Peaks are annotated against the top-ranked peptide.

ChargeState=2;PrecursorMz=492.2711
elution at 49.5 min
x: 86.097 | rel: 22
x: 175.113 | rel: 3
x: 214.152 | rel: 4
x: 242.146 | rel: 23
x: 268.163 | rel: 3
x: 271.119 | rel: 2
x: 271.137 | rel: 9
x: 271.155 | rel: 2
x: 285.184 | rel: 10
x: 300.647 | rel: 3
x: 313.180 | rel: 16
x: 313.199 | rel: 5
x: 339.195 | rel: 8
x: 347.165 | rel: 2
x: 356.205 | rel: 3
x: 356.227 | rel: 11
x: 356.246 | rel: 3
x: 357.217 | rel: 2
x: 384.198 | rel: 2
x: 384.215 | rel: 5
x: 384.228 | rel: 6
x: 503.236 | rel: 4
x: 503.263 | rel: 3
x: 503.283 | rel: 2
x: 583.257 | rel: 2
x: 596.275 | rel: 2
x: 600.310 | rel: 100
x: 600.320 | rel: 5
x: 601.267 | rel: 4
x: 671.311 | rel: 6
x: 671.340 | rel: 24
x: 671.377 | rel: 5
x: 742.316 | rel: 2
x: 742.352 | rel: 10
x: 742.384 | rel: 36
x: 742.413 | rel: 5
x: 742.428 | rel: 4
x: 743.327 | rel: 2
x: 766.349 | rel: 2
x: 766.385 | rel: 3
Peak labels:
86.10 Imm-L/I
175.11 y1
214.15 a3
242.15 b3
300.65 y6 2+
313.18 b4
347.17 y3
356.23 a5
384.23 b5
503.26 y5
583.26 y6-NH3
600.31 y6
671.34 y7
742.38 y8
Rank 1: AGIAAPGVGDR [99%]
Modified residues: none
Theoretical neutral mass: 982.5196 Da
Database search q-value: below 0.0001
Observed mass: 982.528 Da

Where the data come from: The study characterizes membrane vesicles shed by Lactobacillus species and compares the protein content of purified vesicles with that of the producing cell pellets. Vesicles and pellets were harvested at 60 h from anaerobic MRS cultures in biological triplicate and analysed by shotgun proteomics. Recorded for this sample: organism: Lactobacillus reuteri; strain: ATCC 23272; material: cell pellet; time: 60 h growth; medium: MRS broth, anaerobic. Peptides were produced with trypsin as the protease. These spectra were measured on TripleTOF 5600.